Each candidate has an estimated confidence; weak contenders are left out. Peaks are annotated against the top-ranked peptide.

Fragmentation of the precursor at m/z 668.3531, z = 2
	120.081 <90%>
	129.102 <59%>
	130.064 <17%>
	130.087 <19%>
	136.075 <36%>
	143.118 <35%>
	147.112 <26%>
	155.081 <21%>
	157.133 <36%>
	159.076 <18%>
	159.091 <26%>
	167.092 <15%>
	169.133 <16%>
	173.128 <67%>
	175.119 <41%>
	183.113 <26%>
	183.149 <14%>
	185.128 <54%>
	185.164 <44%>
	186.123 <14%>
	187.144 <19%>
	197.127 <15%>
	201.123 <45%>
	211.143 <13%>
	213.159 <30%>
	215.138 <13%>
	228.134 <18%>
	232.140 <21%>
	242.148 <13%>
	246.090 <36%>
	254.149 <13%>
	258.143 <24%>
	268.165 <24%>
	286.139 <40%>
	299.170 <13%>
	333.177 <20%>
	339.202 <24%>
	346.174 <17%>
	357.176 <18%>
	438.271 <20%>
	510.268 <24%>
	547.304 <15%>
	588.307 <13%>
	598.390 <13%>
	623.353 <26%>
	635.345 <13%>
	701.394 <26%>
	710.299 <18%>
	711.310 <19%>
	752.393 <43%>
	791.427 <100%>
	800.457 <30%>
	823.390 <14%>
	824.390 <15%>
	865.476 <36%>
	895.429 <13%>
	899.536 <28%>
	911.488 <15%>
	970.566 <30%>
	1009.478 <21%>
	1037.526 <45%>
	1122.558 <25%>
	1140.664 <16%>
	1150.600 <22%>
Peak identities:
y6	791.427
Imm-F	120.081
a2	173.128
y1-H2O	129.102
b2	201.123
b2-H2O	183.113
y1	147.112
y2	333.177
y1-NH3	130.087
int. PFT	346.174
y4	547.304
Best hit: SLMNVPFTLE(+57.02)K
Probability: 0.85
Alternative assignments: none in contention
Modified residues: carbamidomethylation on E10; Precursor error: +0.9 ppm; Stretches of unproven order: S1-L2, M3-V5, P6-F7, T8-L9

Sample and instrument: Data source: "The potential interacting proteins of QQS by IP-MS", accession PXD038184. Material from Arabidopsis thaliana was analysed. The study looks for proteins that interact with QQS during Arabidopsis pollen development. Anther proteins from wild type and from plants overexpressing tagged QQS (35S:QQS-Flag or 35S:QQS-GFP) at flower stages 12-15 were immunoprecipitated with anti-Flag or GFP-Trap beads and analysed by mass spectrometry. The sample: material: anthers; time: flower stage 12-15; extract: immunoprecipitate. Proteolytic enzyme: trypsin. How were the spectra acquired? On LTQ, using HCD.